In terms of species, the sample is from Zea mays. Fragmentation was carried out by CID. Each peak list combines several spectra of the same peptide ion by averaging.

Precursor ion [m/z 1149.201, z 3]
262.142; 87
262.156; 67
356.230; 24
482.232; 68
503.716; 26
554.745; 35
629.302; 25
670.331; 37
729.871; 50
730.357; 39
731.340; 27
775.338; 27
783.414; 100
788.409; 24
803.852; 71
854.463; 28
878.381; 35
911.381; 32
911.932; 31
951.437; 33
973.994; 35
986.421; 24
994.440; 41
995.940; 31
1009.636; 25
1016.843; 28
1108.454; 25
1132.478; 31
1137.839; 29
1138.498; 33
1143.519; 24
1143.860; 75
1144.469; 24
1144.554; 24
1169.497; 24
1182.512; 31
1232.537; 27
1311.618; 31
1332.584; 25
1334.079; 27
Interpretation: AALVADEIAEQAEFFSFGTNDLTQM[Oxidation]TFGYSR - fairly confident
Chemical formula: C153H225N37O52S
Theoretical neutral mass: 3444.5820 Da
Cleavages seen: 12 of 30
Order not shown by the fragments: A1-E7, E10-A12, F15-F17, T19-M25, G28-Y29, S30-R31
Assigned peaks: 262.156 [y2], 482.232 [y4], 629.302 [y5], 730.357 [y6], 775.338 [y13++], 803.852 [y14++], 994.440 [y17++], 1132.478 [y19++], 670.331 [b7], 783.414 [b8], 854.463 [b9], 1311.618 [b13], 911.932 [y16-H2O++], 1143.519 [parent-NH3+++], 1143.860 [parent-NH3+++ isotope]